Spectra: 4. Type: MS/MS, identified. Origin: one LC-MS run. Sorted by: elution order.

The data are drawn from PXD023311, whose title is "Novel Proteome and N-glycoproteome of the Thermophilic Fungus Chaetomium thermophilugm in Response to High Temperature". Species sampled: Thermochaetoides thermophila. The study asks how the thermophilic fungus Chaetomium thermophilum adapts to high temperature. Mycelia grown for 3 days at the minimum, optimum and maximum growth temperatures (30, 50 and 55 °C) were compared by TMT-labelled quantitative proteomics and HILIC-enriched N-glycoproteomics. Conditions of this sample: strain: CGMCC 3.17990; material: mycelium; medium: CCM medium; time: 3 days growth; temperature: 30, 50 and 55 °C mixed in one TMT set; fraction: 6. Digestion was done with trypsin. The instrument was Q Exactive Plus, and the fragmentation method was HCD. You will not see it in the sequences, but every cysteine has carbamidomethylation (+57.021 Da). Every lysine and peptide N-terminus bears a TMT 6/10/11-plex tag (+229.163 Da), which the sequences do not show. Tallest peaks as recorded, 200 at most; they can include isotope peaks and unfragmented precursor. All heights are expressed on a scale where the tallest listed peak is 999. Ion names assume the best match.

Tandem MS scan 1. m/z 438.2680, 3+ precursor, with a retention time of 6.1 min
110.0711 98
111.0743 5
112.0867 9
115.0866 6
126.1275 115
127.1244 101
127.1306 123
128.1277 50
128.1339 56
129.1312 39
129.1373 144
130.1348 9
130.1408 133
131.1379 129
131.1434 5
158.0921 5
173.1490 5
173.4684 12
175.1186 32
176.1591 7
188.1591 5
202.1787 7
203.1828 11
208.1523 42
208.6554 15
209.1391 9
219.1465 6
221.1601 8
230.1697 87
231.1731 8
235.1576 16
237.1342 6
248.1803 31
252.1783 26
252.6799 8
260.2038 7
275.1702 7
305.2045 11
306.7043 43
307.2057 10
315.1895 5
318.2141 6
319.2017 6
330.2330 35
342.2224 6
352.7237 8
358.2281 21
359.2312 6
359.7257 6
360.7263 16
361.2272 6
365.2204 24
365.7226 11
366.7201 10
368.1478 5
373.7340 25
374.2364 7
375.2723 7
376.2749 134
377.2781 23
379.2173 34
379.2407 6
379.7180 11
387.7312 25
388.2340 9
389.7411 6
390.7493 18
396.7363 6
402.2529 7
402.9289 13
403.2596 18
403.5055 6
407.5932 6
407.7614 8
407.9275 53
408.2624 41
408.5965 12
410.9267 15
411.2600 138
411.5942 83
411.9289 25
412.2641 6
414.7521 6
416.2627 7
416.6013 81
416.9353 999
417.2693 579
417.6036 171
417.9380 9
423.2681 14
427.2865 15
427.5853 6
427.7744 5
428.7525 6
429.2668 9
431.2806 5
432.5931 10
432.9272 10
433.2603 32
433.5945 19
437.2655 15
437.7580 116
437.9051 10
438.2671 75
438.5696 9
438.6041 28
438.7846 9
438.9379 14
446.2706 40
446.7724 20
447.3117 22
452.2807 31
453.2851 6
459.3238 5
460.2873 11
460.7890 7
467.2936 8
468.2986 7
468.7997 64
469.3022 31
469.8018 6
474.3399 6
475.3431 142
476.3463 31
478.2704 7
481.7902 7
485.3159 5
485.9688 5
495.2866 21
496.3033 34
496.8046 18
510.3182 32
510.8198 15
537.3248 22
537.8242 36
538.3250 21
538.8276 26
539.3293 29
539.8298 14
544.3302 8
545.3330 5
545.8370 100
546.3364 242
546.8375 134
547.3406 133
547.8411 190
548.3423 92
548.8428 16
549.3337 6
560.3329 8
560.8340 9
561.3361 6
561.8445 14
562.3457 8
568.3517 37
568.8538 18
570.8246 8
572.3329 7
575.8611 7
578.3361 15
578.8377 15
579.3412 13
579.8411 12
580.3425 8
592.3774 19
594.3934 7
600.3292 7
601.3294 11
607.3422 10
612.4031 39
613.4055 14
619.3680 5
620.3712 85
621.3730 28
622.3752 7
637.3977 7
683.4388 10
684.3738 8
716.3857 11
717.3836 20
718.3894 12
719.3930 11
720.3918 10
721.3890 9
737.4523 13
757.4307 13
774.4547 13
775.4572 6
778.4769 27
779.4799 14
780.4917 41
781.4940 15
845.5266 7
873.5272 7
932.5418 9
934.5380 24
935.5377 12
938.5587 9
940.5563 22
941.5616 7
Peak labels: 376.2749 [y1], 475.3431 [y2], 612.4031 [y3], 306.7043 [y3^2], 683.4388 [y4], 342.2224 [y4^2], 780.4917 [y5], 390.7493 [y5^2], 468.7997 [y6^2], 594.3934 [y3-H2O], 460.2873 [y6-NH3^2], 637.3977 [b4-CH4SO], 684.3738 [b4-NH3], 774.4547 [b5-CH4SO], 873.5272 [b6-CH4SO], 416.9353 [precursor-CH4SO^3], 432.5931 [precursor-NH3^3], 438.2671 [precursor^3], 110.0711 [imm H], 112.0867 [imm R-NH3], 230.1697 [tag ion], 126.1275 [tag reporter], 127.1244 [tag reporter], 127.1306 [tag reporter], 128.1277 [tag reporter], 128.1339 [tag reporter], 129.1312 [tag reporter], 129.1373 [tag reporter], 130.1348 [tag reporter], 130.1408 [tag reporter], 131.1379 [tag reporter], 131.1434 [tag reporter], 111.0743 [imm H+i], 231.1731 [tag ion+i], 307.2057 [y3^2+i], 377.2781 [y1+i], 417.2693 [precursor-CH4SO^3+i], 417.6036 [precursor-CH4SO^3+2i], 417.9380 [precursor-CH4SO^3+3i], 432.9272 [precursor-NH3^3+i], 438.6041 [precursor^3+i], 438.9379 [precursor^3+2i], 460.7890 [y6-NH3^2+i], 469.3022 [y6^2+i], 469.8018 [y6^2+2i], 476.3463 [y2+i], 613.4055 [y3+i], 775.4572 [b5-CH4SO+i], 781.4940 [y5+i]
Top hit: M[Oxidation]RPAHVK
Conf.: 99%

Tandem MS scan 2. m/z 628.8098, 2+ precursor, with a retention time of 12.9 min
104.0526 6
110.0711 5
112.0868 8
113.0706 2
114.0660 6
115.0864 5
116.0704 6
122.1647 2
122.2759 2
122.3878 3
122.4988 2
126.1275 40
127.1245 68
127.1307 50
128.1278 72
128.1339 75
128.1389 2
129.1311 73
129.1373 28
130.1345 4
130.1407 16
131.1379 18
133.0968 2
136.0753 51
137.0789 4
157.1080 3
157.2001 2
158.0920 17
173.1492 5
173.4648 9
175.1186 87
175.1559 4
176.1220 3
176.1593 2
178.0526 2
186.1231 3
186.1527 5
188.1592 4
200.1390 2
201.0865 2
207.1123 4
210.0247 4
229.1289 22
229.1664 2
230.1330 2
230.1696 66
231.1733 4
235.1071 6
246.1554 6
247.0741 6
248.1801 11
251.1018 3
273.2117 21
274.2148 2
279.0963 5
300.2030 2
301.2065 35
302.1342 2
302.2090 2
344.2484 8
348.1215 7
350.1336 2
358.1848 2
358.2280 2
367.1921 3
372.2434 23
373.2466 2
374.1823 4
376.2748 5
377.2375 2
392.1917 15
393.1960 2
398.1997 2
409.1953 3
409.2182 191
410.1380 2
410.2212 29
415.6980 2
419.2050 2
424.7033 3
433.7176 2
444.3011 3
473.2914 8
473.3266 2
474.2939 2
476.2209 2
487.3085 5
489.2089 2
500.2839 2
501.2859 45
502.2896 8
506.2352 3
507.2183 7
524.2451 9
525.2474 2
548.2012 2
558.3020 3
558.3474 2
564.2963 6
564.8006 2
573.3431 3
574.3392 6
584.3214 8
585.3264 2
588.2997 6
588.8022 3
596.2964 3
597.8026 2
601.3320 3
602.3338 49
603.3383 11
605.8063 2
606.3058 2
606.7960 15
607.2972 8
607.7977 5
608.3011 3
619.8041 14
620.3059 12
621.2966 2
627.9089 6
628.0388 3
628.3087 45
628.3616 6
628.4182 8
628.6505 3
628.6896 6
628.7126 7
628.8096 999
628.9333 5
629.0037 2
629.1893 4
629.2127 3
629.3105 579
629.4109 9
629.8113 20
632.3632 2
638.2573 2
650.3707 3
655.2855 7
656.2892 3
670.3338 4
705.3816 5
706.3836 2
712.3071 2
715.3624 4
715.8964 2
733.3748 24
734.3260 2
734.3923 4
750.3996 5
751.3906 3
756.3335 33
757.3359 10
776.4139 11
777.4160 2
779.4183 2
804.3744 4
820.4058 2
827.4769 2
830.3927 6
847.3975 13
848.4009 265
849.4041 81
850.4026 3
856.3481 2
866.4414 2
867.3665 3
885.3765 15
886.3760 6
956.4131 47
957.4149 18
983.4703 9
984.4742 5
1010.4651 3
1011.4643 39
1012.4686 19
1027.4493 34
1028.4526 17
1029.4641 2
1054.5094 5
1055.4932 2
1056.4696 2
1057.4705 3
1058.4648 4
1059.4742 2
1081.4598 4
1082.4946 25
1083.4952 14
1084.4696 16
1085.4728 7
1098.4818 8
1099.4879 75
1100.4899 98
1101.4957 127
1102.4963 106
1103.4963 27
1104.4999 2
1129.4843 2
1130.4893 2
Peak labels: 175.1186 [y1], 246.1554 [y2], 409.2182 [y3], 524.2451 [y4], 655.2855 [y5], 756.3335 [y6], 885.3765 [y7], 956.4131 [y8], 301.2065 [b1], 372.2434 [b2], 501.2859 [b3], 602.3338 [b4], 733.3748 [b5], 848.4009 [b6], 1011.4643 [b7], 1082.4946 [b8], 157.1080 [y1-H2O], 158.0920 [y1-NH3], 229.1289 [y2-NH3], 392.1917 [y3-NH3], 506.2352 [y4-H2O], 507.2183 [y4-NH3], 638.2573 [y5-NH3], 867.3665 [y7-H2O], 584.3214 [b4-H2O], 715.3624 [b5-H2O], 830.3927 [b6-H2O], 273.2117 [a1], 344.2484 [a2], 473.2914 [a3], 574.3392 [a4], 705.3816 [a5], 820.4058 [a6], 983.4703 [a7], 1054.5094 [a8], 619.8041 [precursor-H2O^2], 628.8096 [precursor^2], 201.0865 [internal AE], 207.1123 [internal YA-CO], 235.1071 [internal YA], 247.0741 [internal MD], 251.1018 [internal DY-CO], 279.0963 [internal DY], 302.1342 [internal AET], 348.1215 [internal TMD], 350.1336 [internal DYA], 410.1380 [internal MDY], 104.0526 [imm M], 112.0868 [imm R-NH3], 136.0753 [imm Y], 230.1696 [tag ion], 126.1275 [tag reporter], 127.1245 [tag reporter], 127.1307 [tag reporter], 128.1278 [tag reporter], 128.1339 [tag reporter], 128.1389 [tag reporter], 129.1311 [tag reporter], 129.1373 [tag reporter], 130.1345 [tag reporter], 130.1407 [tag reporter], 131.1379 [tag reporter], 137.0789 [imm Y+i], 176.1220 [y1+i], 230.1330 [y2-NH3+i], 231.1733 [tag ion+i], 274.2148 [a1+i], 302.2090 [b1+i], 373.2466 [b2+i], 393.1960 [y3-NH3+i], 410.2212 [y3+i], 474.2939 [a3+i], 502.2896 [b3+i], 525.2474 [y4+i], 585.3264 [b4-H2O+i], 603.3383 [b4+i], 620.3059 [precursor-H2O^2+i], 656.2892 [y5+i], 706.3836 [a5+i], 757.3359 [y6+i], 849.4041 [b6+i], 850.4026 [b6+2i], 886.3760 [y7+i], 957.4149 [y8+i], 984.4742 [a7+i], 1012.4686 [b7+i], 1083.4952 [b8+i]
Top hit: AAETMDYAR
Conf.: 99%

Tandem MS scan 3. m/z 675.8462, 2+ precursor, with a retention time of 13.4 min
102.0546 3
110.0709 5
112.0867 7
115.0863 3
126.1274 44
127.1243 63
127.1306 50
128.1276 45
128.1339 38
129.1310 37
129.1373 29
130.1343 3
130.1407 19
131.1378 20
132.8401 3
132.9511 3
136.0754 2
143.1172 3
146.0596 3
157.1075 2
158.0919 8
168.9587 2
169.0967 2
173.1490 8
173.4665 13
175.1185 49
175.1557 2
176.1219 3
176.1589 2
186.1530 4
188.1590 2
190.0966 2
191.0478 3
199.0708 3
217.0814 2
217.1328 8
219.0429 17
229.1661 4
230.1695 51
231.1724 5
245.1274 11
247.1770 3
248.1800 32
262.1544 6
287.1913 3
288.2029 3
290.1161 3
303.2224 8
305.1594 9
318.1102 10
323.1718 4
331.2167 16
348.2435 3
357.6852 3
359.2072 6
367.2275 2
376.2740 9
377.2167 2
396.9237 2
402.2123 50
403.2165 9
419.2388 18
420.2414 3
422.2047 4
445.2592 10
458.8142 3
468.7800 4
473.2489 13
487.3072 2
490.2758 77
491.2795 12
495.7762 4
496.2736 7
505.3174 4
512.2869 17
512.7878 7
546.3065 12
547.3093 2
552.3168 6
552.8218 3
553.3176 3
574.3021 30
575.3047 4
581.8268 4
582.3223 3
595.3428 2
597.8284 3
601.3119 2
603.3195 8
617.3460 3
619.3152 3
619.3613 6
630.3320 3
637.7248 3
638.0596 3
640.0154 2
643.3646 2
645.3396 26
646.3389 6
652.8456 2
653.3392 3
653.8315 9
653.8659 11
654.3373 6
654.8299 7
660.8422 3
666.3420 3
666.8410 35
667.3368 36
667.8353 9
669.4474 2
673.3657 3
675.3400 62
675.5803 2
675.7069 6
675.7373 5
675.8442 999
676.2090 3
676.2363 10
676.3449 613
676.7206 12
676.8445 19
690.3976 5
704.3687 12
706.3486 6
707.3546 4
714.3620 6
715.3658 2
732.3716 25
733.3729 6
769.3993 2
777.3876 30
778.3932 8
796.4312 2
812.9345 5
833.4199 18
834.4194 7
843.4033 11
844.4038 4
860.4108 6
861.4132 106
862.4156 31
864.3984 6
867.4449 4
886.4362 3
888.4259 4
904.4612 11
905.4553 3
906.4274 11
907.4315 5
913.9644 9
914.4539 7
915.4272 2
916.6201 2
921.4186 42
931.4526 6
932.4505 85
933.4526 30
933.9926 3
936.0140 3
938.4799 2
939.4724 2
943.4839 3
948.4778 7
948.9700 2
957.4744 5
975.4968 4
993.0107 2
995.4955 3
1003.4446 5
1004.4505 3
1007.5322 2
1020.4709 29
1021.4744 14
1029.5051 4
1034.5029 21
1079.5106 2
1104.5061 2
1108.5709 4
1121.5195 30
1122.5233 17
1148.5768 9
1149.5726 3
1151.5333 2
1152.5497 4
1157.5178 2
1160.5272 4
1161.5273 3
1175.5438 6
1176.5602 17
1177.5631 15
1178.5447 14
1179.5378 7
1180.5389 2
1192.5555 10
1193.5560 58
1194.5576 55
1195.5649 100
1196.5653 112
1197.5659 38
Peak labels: 175.1185 [y1], 419.2388 [y3], 490.2758 [y4], 619.3152 [y5], 706.3486 [y6], 777.3876 [y7], 906.4274 [y8], 1020.4709 [y9], 331.2167 [b1], 445.2592 [b2], 574.3021 [b3], 645.3396 [b4], 732.3716 [b5], 861.4132 [b6], 932.4505 [b7], 1029.5051 [b8], 1176.5602 [b9], 157.1075 [y1-H2O], 158.0919 [y1-NH3], 305.1594 [y2-NH3], 402.2123 [y3-NH3], 473.2489 [y4-NH3], 601.3119 [y5-H2O], 888.4259 [y8-H2O], 1003.4446 [y9-NH3], 714.3620 [b5-H2O], 843.4033 [b6-H2O], 915.4272 [b7-NH3], 303.2224 [a1], 546.3065 [a3], 617.3460 [a4], 833.4199 [a6], 904.4612 [a7], 1148.5768 [a9], 666.8410 [precursor-H2O^2], 667.3368 [precursor-NH3^2], 675.8442 [precursor^2], 169.0967 [internal AP], 199.0708 [internal SE-H2O], 217.0814 [internal SE], 217.1328 [internal PF-CO], 245.1274 [internal PF], 102.0546 [imm E], 112.0867 [imm R-NH3], 230.1695 [tag ion], 126.1274 [tag reporter], 127.1243 [tag reporter], 127.1306 [tag reporter], 128.1276 [tag reporter], 128.1339 [tag reporter], 129.1310 [tag reporter], 129.1373 [tag reporter], 130.1343 [tag reporter], 130.1407 [tag reporter], 131.1378 [tag reporter], 176.1219 [y1+i], 231.1724 [tag ion+i], 403.2165 [y3-NH3+i], 420.2414 [y3+i], 491.2795 [y4+i], 547.3093 [a3+i], 575.3047 [b3+i], 646.3389 [b4+i], 667.8353 [precursor-NH3^2+i], 676.3449 [precursor^2+i], 676.8445 [precursor^2+2i], 707.3546 [y6+i], 715.3658 [b5-H2O+i], 733.3729 [b5+i], 778.3932 [y7+i], 834.4194 [a6+i], 844.4038 [b6-H2O+i], 862.4156 [b6+i], 907.4315 [y8+i], 933.4526 [b7+i], 1004.4505 [y9-NH3+i], 1021.4744 [y9+i], 1149.5726 [a9+i], 1177.5631 [b9+i]
Top hit: TNEASEAPFR
Conf.: 99%

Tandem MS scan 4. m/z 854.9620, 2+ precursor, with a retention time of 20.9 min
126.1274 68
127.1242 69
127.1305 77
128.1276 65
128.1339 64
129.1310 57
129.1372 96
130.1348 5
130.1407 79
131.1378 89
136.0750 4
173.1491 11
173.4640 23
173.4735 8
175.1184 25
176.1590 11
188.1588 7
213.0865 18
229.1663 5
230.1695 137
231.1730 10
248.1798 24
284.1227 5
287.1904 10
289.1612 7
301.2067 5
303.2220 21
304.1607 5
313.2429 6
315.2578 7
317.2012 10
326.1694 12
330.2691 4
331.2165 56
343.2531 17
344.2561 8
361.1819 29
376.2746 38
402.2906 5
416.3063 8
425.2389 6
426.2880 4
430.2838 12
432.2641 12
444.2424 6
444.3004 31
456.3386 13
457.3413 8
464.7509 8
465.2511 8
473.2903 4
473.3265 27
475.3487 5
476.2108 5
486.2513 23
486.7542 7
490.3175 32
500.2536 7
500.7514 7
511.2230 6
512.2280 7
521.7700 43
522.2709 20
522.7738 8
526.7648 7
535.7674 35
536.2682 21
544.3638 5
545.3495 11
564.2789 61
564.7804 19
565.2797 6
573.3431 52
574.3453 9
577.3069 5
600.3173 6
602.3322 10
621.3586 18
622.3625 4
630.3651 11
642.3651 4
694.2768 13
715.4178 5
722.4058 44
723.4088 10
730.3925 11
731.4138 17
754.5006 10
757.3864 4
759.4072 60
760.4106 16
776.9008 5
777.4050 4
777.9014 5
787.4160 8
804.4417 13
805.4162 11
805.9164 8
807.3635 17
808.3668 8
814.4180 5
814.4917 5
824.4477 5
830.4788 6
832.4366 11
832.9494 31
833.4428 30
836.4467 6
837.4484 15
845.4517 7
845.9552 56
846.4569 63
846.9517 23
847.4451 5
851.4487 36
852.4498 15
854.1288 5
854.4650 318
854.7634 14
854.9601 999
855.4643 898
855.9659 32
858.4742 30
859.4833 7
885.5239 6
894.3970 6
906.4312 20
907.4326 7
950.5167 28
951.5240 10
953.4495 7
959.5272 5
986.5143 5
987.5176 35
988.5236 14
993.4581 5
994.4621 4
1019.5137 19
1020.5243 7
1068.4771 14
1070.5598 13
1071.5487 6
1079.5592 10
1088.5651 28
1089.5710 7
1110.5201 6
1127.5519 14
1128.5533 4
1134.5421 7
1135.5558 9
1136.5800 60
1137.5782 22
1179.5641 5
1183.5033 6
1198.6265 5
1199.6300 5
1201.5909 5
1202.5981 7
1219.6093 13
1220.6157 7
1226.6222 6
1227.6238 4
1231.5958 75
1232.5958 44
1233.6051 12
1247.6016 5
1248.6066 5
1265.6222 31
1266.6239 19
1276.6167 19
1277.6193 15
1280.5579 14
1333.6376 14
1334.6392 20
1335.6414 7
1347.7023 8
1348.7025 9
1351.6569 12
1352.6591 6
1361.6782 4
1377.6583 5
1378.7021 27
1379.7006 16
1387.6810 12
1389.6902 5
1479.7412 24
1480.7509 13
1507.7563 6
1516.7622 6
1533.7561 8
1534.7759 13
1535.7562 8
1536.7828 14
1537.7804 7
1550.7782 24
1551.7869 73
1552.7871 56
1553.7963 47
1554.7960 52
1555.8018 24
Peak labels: 376.2746 [y1], 490.3175 [y2], 621.3586 [y3], 722.4058 [y4], 851.4487 [y5], 950.5167 [y6], 1079.5592 [y7], 1136.5800 [y8], 1265.6222 [y9], 1378.7021 [y10], 331.2165 [b1], 444.3004 [b2], 573.3431 [b3], 630.3651 [b4], 759.4072 [b5], 858.4742 [b6], 987.5176 [b7], 1088.5651 [b8], 1219.6093 [b9], 1333.6376 [b10], 473.2903 [y2-NH3], 1247.6016 [y9-H2O], 1361.6782 [y10-NH3], 426.2880 [b2-H2O], 1070.5598 [b8-H2O], 1201.5909 [b9-H2O], 303.2220 [a1], 416.3063 [a2], 545.3495 [a3], 731.4138 [a5], 830.4788 [a6], 959.5272 [a7], 845.9552 [precursor-H2O^2], 854.9601 [precursor^2], 230.1695 [tag ion], 126.1274 [tag reporter], 127.1242 [tag reporter], 127.1305 [tag reporter], 128.1276 [tag reporter], 128.1339 [tag reporter], 129.1310 [tag reporter], 129.1372 [tag reporter], 130.1348 [tag reporter], 130.1407 [tag reporter], 131.1378 [tag reporter], 231.1730 [tag ion+i], 574.3453 [b3+i], 622.3625 [y3+i], 723.4088 [y4+i], 760.4106 [b5+i], 846.4569 [precursor-H2O^2+i], 846.9517 [precursor-H2O^2+2i], 852.4498 [y5+i], 855.4643 [precursor^2+i], 855.9659 [precursor^2+2i], 859.4833 [b6+i], 951.5240 [y6+i], 988.5236 [b7+i], 1089.5710 [b8+i], 1137.5782 [y8+i], 1202.5981 [b9-H2O+i], 1220.6157 [b9+i], 1248.6066 [y9-H2O+i], 1266.6239 [y9+i], 1334.6392 [b10+i], 1335.6414 [b10+2i], 1379.7006 [y10+i]
Top hit: TLEGEVETMNK
Conf.: 99%